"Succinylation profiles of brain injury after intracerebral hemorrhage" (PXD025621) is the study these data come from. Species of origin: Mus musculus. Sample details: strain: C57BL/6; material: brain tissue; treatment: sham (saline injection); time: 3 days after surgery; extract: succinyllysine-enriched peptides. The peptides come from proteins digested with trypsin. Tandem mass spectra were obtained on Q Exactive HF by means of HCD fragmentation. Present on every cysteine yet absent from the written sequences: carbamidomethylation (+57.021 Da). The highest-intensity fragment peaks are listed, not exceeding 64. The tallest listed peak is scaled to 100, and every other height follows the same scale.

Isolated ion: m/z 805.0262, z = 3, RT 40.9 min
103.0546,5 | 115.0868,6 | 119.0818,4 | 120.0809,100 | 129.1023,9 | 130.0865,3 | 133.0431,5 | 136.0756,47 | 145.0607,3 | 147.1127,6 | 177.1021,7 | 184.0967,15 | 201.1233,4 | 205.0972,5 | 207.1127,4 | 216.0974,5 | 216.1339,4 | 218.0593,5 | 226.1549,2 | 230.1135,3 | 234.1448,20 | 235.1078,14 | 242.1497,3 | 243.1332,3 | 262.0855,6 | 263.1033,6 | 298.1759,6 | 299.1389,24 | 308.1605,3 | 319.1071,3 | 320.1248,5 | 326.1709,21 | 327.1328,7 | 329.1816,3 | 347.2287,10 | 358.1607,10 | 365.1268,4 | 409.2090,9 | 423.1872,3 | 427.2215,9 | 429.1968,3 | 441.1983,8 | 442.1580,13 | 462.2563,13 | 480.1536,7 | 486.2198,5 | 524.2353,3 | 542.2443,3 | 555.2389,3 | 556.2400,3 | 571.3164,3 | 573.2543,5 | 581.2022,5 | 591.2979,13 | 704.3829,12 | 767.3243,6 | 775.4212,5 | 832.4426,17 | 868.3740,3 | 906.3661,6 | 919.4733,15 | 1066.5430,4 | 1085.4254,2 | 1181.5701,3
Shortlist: {"YYDPK[Succinyl]TCGFDFSGALEDISK": "99%"}
Modified residues: succinylation on K5 | Chemical formula: C108H153N23O38S | Mass error: +4.1 ppm | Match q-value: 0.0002 | From protein: Aspartate aminotransferase, mitochondrial (Got2, P05202) | Organism: Mus musculus | Measured neutral mass: 2412.057 Da | Order taken from the database: P4-K5, C7-G8
Marked peaks:
120.0809,imm F
129.1023,y(1)-H2O
130.0865,y(1)-NH3
133.0431,imm C(cam)
136.0756,imm Y
145.0607,SG internal
147.1127,y(1)
177.1021,GF-CO internal
201.1233,IS internal
205.0972,GF internal
207.1127,FS-CO internal
216.0974,SGA internal
216.1339,y(2)-H2O
218.0593,CG internal
234.1448,y(2)
235.1078,FS internal
242.1497,GAL internal
243.1332,LE internal
262.0855,TC internal
263.1033,FD internal
298.1759,PK[Succinyl]-CO internal
299.1389,a(2)
319.1071,TCG internal
320.1248,GFD internal
326.1709,PK[Succinyl] internal
327.1328,b(2)
329.1816,SGAL internal
347.2287,y(3)
358.1607,LED internal
365.1268,CGF internal
409.2090,PK[Succinyl]T-H2O internal
427.2215,PK[Succinyl]T internal
429.1968,ALED internal
441.1983,DPK[Succinyl] internal
442.1580,b(3)
462.2563,y(4)
480.1536,CGFD internal
542.2443,DPK[Succinyl]T internal
591.2979,y(5)
704.3829,y(6)
767.3243,b(5)
775.4212,y(7)
832.4426,y(8)
868.3740,b(6)
919.4733,y(9)
1066.5430,y(10)
1085.4254,b(8)
1181.5701,y(11)